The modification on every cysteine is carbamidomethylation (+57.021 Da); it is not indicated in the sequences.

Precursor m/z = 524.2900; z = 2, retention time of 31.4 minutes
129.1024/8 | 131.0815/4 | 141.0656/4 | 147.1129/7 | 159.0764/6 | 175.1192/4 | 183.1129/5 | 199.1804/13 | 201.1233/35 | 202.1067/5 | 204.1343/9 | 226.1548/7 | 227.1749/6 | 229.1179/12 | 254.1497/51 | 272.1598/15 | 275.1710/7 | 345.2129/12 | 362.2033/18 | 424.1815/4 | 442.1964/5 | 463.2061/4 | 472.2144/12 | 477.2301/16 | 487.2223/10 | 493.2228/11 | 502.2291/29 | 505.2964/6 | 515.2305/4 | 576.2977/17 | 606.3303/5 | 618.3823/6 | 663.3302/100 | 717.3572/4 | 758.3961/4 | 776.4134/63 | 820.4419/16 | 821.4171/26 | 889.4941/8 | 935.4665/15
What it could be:
* GTIISVDSAGK (99%)
Calculated monoisotopic mass: 1046.5608 Da
Precursor mass error: +4.4 ppm
Intensity explained: 67%
Backbone bonds with an ion: 9 of 10
Annotation:
147.1129,y1
204.1343,y2
275.1710,y3
362.2033,y4
477.2301,y5
576.2977,y6
663.3302,y7
776.4134,y8
889.4941,y9
159.0764,b2
272.1598,b3
129.1024,y1-H2O
758.3961,y8-H2O
141.0656,b2-H2O
254.1497,b3-H2O
131.0815,a2
183.1129,int. IS-H2O
199.1804,int. II-CO
201.1233,int. IS
227.1749,int. II

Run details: Sample organism: Homo sapiens. Precursors were fragmented using HCD.